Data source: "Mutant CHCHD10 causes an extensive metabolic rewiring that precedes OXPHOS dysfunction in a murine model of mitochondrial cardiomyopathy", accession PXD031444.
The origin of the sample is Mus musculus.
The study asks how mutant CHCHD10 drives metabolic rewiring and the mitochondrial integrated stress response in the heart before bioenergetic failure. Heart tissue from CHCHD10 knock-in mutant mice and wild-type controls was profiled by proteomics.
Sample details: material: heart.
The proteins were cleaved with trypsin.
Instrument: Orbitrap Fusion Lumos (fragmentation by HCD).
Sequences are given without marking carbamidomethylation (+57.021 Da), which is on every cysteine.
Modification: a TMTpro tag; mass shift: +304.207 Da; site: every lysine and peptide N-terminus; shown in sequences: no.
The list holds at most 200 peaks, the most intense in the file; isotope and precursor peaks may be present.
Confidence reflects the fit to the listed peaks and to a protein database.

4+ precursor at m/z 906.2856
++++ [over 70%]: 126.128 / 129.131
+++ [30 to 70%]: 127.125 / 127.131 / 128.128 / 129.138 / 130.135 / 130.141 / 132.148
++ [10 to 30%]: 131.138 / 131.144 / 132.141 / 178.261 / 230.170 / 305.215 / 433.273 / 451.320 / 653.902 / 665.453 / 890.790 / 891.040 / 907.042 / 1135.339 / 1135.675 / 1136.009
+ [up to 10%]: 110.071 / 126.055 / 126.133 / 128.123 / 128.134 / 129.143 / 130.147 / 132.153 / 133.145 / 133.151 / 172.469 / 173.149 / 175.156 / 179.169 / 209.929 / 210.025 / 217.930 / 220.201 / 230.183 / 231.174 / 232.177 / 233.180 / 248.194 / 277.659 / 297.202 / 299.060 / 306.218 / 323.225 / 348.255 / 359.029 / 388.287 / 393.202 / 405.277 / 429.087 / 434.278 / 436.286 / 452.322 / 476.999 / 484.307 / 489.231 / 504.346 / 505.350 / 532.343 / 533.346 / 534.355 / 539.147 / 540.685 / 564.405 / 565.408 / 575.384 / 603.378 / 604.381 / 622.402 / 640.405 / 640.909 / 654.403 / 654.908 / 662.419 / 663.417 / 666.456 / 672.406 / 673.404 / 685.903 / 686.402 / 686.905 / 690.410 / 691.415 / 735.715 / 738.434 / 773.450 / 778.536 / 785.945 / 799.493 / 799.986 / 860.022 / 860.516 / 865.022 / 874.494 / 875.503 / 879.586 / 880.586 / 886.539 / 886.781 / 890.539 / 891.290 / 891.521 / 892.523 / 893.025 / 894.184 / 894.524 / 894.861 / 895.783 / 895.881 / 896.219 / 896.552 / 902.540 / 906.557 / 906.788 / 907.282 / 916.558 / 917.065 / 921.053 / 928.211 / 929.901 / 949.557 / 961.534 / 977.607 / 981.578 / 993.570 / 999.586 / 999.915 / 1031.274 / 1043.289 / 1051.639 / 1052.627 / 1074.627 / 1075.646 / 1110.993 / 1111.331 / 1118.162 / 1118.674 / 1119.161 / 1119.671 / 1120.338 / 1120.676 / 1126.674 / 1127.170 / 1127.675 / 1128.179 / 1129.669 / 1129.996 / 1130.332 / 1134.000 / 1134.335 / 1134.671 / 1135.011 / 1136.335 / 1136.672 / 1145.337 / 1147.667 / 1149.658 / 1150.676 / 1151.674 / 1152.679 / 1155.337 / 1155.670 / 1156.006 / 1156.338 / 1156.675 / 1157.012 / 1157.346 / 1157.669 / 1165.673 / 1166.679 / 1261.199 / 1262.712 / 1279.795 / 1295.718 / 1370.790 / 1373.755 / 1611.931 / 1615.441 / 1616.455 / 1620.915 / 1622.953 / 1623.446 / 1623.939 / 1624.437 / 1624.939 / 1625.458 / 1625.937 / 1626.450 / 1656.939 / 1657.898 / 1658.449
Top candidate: QVASM[+15.9949]TKPTTIIEKNGDTITIK (confidence 0.99)
Modified residues: oxidation on M5; Calculated mass: 3621.1169 Da; Matched intensity: 65%; Cleavages seen: 13 of 21; Protein's organism: Mus musculus; Observed mass: 3621.113 Da; Stretches of unproven order: M5-K7, P8-E13, G16-D17
Peak annotations: 126.128 is reporter, 126.133 is reporter, 127.125 is reporter, 127.131 is reporter, 128.123 is reporter, 128.128 is reporter, 128.134 is reporter, 129.131 is reporter, 129.138 is reporter, 129.143 is reporter, 130.135 is reporter, 130.141 is reporter, 130.147 is reporter, 131.138 is reporter, 131.144 is reporter, 132.141 is reporter, 132.148 is reporter, 132.153 is reporter, 133.145 is reporter, 133.151 is reporter, 305.215 is cleaved tag, 306.218 is cleaved tag iso1, 405.277 is a1, 433.273 is b1, 434.278 is b1 iso1, 451.320 is y1, 452.322 is y1 iso1, 504.346 is a2, 505.350 is a2 iso1, 532.343 is b2, 533.346 is b2 iso1, 534.355 is b2 iso2, 564.405 is y2, 565.408 is y2 iso1, 575.384 is a3, 603.378 is b3, 604.381 is b3 iso1, 662.419 is a4, 663.417 is a4 iso1, 665.453 is y3, 666.456 is y3 iso1, 672.406 is b4-H2O, 685.903 is b7++, 686.402 is b7++ iso1, 686.905 is b7++ iso2, 690.410 is b4, 691.415 is b4 iso1, 773.450 is y20++++, 778.536 is y4, 799.493 is y9++, 874.494 is b6-CH4SO, 879.586 is y5, 880.586 is y5 iso1, 1051.639 is y7, 1118.162 is y15-NH3++, 1126.674 is y15++, 1127.170 is y15++ iso1, 1127.675 is y15++ iso2, 1128.179 is y15++ iso3, 1147.667 is y8-H2O, 1165.673 is y8, 1166.679 is y8 iso1, 1370.790 is b7